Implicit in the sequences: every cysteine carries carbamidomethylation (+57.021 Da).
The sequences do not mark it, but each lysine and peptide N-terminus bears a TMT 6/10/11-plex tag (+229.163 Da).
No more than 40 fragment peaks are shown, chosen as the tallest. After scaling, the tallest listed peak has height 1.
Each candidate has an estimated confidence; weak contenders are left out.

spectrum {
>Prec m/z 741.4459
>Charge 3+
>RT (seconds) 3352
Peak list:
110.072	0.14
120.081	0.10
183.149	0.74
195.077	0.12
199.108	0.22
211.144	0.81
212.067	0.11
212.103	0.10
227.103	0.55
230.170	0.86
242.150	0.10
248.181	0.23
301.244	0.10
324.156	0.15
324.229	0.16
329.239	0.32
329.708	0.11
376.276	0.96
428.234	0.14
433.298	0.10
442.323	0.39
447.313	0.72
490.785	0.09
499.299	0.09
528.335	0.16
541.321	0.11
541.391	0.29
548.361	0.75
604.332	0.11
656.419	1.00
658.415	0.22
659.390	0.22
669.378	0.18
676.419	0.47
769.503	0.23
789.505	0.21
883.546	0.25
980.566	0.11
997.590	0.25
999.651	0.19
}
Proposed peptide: VLVDINNPEPLIQTAK (prob. 99%)
PTMs: only the fixed ones
Elemental formula: C95[13C]8H174N22[15N]2O29
Calculated mass: 2221.3088 Da
Precursor error: +3.2 ppm
Explained intensity: 85%
Backbone bonds with an ion: 12 of 15
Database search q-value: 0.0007
Taxon: Mus musculus
Precursor neutral mass: 2221.316 Da
Fragment annotation:
- 376.276: y1 +K
- 447.313: y2 +A
- 548.361: y3 +T
- 676.419: y4 +Q
- 789.505: y5 +I
- 329.239: b1 +V
- 442.323: b2 +L
- 541.391: b3 +V
- 656.419: b4 +D
- 769.503: b5 +I
- 883.546: b6 +N
- 997.590: b7 +N
- 658.415: y4-H2O
- 659.390: y4-NH3
- 329.708: y4-H2O^2
- 980.566: b7-NH3
- 301.244: a1
- 183.149: PL-CO internal
- 199.108: PE-CO internal
- 211.144: PL internal
- 212.103: NP internal
- 227.103: PE internal
- 242.150: IQ internal
- 324.156: PEP internal
- 324.229: PLI internal
- 230.170: whole tag

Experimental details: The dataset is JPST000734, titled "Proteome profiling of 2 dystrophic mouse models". Organism: Mus musculus. Sample conditions: strain: C57BL/6 background; material: tibialis anterior muscle; health: mixed: healthy and Duchenne muscular dystrophy models; multiplexed genotypes: wild type, mdx, mdx52 (3 mice each); fraction: IEF fraction 40. The digestion used trypsin. Spectra from Q Exactive, fragmentation method HCD.